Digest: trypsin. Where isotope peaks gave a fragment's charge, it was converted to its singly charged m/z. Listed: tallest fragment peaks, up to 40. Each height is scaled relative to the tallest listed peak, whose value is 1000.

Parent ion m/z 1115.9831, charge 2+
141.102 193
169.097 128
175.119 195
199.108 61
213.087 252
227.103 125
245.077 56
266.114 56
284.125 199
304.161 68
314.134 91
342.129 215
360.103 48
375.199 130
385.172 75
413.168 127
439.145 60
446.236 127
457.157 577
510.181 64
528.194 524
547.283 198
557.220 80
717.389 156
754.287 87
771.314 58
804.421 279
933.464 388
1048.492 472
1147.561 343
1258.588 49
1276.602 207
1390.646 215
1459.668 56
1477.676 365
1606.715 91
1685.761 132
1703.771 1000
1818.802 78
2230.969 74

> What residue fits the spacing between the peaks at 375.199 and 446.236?
Spacing 71.037 -> alanine (A), residue mass 71.037.

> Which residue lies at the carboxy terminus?
Arginine [R].

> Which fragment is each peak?
y1 +R (175.12); y2 +E (304.16); y3 +A (375.20); y4 +A (446.24); y5 +T (547.28); y7 +GL (717.39); y8 +S (804.42); y9 +E (933.46); y10 +D (1048.49); y11 +V (1147.56); y12 +E (1276.60); y13 +N (1390.65); y14 +S (1477.68); y15 +E (1606.72); y16 +P (1703.77); y17 +D (1818.80); b2 +AP (169.10); b3 +D (284.13); b4 +E (413.17); b5 +D (528.19); b7 +PE (754.29); y12-H2O (1258.59); y14-H2O (1459.67); y16-H2O (1685.76); b3-H2O (266.11); b5-H2O (510.18); a2 (141.10); a4 (385.17); precursor (2230.97); int(PE-CO) (199.11); int(PD) (213.09); int(PE) (227.10); int(DE) (245.08); int(PES) (314.13); int(PDE) (342.13); int(DED) (360.10); int(PDED) (457.16); int(PESNE) (557.22)

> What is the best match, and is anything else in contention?
APDEDPESNEVDESGLTAAER (99%)

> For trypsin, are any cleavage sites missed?
No site was missed.

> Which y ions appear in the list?
y1, y2, y3, y4, y5, y7, y8, y9, y10, y11, y12, y13, y14, y15, y16 and y17.

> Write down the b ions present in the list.
b2, b3, b4, b5 and b7.

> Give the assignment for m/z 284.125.
You are looking at b3 at m/z 284.125, which corresponds to the first 3 residues (APD), charge 1+.